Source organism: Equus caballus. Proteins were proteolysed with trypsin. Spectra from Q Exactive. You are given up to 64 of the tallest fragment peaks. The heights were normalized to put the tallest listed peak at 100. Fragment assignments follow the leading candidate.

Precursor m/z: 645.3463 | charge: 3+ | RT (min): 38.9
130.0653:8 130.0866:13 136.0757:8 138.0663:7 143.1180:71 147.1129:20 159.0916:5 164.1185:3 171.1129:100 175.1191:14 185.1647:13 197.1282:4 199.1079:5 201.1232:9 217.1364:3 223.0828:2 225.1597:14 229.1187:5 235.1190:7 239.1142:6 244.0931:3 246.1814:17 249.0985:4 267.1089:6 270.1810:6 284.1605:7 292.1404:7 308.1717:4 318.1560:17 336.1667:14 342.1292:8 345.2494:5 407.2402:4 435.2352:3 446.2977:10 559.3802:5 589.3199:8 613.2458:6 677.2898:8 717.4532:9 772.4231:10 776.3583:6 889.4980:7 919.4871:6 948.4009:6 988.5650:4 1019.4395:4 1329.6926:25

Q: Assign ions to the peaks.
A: 147.1129 y1, 246.1814 y2, 345.2494 y3, 446.2977 y4, 559.3802 y5, 717.4532 y7, 889.4980 y9, 988.5650 y10, 1329.6926 y13, 171.1129 b2, 270.1810 b3, 130.0866 y1-NH3, 143.1180 a2, 197.1282 internal VP, 199.1079 internal PT, 201.1232 internal SL, 235.1190 internal HP, 239.1142 internal TH, 244.0931 internal GDA, 318.1560 internal PTH-H2O, 336.1667 internal PTH, 342.1292 internal PED, 435.2352 internal VPTH, 613.2458 internal PEDVGD, 677.2898 internal PTHPED

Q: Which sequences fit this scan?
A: VAVPTHPEDVGDASLTVVK [0.99]

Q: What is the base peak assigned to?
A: At m/z 171.1129 the ion is b2, which denotes the first 2 residues (VA), charge 1+.

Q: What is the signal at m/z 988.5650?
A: m/z 988.5650 is assigned as y10, that is, the last 10 residues (VGDASLTVVK), charge 1+.

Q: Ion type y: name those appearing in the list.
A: y1, y2, y3, y4, y5, y7, y9, y10 and y13.